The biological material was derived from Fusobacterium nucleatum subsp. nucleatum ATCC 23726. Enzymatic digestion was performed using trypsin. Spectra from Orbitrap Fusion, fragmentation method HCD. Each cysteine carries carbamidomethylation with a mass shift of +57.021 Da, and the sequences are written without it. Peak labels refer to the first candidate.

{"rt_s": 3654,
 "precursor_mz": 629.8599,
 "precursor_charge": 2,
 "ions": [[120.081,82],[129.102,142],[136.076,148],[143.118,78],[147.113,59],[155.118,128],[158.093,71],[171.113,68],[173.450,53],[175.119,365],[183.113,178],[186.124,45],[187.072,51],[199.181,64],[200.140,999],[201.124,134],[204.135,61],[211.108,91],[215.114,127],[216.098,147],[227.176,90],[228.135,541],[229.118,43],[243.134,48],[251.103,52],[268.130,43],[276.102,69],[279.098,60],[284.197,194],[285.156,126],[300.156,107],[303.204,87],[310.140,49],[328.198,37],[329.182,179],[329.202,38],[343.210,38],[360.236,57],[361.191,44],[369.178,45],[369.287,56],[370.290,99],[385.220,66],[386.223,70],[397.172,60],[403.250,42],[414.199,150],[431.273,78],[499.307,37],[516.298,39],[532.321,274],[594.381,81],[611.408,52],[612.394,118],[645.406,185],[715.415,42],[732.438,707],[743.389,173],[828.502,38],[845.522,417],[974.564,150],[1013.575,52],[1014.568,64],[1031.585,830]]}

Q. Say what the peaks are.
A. 175.119 = y1, 360.236 = y3, 431.273 = y4, 532.321 = y5, 645.406 = y6, 732.438 = y7, 845.522 = y8, 974.564 = y9, 1031.585 = y10, 516.298 = y10(2+), 228.135 = b2, 285.156 = b3, 414.199 = b4, 158.093 = y1-17, 343.210 = y3-17, 715.415 = y7-17, 828.502 = y8-17, 1013.575 = y10-18, 1014.568 = y10-17, 211.108 = b2-17, 268.130 = b3-17, 397.172 = b4-17, 200.140 = a2, 143.118 = internal-LG-28, 171.113 = internal-LG, 183.113 = internal-IS-18, 186.124 = internal-GK, 187.072 = internal-GE, 201.124 = internal-IS, 243.134 = internal-EI, 300.156 = internal-LGE

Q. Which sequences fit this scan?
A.
  NLGEISITAGKR (99%)

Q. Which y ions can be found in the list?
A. y1, y3, y4, y5, y6, y7, y8, y9 and y10.

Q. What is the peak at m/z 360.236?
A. What appears at m/z 360.236 is y3, namely the last 3 residues (GKR), charge 1+.

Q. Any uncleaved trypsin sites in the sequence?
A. 1 found, after K11.

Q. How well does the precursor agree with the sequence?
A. A theoretical m/z of 629.8593 puts the error at +0.9 ppm.